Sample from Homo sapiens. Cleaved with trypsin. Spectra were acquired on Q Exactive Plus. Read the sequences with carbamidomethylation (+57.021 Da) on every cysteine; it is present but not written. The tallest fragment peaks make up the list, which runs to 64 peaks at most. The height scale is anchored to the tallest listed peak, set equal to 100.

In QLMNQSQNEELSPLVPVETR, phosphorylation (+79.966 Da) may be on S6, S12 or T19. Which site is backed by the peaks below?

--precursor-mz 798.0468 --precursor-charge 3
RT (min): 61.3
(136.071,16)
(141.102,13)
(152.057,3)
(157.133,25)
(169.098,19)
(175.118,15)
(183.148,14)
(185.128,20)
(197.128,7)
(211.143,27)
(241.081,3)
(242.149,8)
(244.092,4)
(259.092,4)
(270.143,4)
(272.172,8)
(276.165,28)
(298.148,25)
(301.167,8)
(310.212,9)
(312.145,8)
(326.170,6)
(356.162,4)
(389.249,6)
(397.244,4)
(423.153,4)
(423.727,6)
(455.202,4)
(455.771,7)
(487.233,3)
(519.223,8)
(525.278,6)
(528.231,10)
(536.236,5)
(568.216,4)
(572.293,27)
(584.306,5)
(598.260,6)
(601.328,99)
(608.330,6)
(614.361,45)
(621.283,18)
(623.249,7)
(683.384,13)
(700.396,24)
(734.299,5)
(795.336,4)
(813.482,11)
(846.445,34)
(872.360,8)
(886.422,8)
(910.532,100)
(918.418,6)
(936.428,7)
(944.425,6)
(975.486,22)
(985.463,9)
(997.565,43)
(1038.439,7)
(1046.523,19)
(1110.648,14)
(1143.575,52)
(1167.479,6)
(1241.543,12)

The site that agrees with y9 at 997.565 and y10 at 1110.648 is S6 and not S12. The site that agrees with y5 at 601.328, y8 at 910.532 and y9 at 997.565 is S6 and not T19. S6 is the modified position, so the peptide reads QLMNQS[+79.9663]QNEELSPLVPVETR.

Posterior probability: 0.99
What each peak is:
175.12 y1
183.15 int(PL-CO)
197.13 int(VP)
211.14 int(PL)
241.08 int(EE-H2O)
242.15 b2
244.09 int(NE)
259.09 int(EE)
276.17 y2
301.17 y5 2+
310.21 int(PLV)
326.17 int(PVE)
356.16 b3-NH3
397.24 int(SPLV)
455.77 y8 2+
487.23 b4
584.31 y5-NH3
598.26 b5-NH3
601.33 y5
700.40 y6
813.48 y7
910.53 y8
997.57 y9
1110.65 y10